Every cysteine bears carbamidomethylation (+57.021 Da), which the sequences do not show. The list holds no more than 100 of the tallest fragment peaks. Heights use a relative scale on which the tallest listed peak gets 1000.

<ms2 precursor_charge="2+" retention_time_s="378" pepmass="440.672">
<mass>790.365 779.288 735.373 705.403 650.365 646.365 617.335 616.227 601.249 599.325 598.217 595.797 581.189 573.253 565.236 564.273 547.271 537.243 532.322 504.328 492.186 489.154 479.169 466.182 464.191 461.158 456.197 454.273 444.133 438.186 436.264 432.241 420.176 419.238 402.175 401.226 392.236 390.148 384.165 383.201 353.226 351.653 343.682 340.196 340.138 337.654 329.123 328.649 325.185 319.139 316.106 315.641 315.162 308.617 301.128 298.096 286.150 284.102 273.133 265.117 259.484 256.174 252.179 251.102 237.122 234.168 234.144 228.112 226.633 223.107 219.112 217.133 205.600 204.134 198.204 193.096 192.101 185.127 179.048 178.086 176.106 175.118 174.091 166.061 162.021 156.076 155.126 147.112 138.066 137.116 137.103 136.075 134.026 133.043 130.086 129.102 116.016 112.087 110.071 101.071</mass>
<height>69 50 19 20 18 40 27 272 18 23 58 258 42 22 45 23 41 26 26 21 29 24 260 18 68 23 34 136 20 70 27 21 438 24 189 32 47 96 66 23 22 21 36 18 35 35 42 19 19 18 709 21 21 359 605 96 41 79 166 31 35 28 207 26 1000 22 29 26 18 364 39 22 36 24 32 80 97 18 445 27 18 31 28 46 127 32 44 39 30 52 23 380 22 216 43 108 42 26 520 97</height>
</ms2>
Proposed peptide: TYHYHC 0.95
Explained intensity: 60%; Backbone bonds with an ion: 5 of 5; Protein match: PHD finger protein 6 (PHF6, Q8IWS0); Neutral mass: 879.329 Da; Order not shown by the fragments: none
Annotation: [(179.048, "y1"), (316.106, "y2"), (479.169, "y3"), (616.227, "y4"), (308.617, "y4++"), (779.288, "y5"), (390.148, "y5++"), (265.117, "b2"), (402.175, "b3"), (565.236, "b4"), (351.653, "b5++"), (298.096, "y2-H2O"), (461.158, "y3-H2O"), (598.217, "y4-H2O"), (384.165, "b3-H2O"), (237.122, "a2"), (537.243, "a4"), (273.133, "internal YH-CO"), (301.128, "internal YH"), (438.186, "internal HYH"), (464.191, "internal YHY"), (601.249, "internal YHYH"), (110.071, "immonium H"), (133.043, "immonium C(cam)"), (136.075, "immonium Y")]

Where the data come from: The biological source of the sample is Homo sapiens. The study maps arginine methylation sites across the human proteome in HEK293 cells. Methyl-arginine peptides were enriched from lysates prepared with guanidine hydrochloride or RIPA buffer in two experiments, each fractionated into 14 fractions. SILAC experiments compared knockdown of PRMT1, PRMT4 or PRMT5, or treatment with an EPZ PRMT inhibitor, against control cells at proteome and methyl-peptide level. Recorded for this sample: strain: HEK293; material: cells; extract: total proteome; method: SILAC labelling; fraction: 10. The experiment used HCD for fragmentation.